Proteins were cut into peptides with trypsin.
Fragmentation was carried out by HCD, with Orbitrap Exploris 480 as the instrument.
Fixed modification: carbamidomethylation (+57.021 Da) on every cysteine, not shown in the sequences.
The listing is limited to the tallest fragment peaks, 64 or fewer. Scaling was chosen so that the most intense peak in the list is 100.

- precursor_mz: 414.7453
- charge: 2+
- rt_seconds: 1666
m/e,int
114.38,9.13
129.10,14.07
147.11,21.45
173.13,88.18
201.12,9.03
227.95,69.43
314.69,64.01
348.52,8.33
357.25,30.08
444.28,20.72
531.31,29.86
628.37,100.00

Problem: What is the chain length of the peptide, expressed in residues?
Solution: Residues: 8.

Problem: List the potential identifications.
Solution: {"SIPSSPLK": "near certain, 99%"}

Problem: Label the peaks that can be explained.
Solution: 147.11 [y1], 357.25 [y3], 444.28 [y4], 531.31 [y5], 628.37 [y6], 314.69 [y6^2], 201.12 [b2], 129.10 [y1-H2O], 173.13 [a2]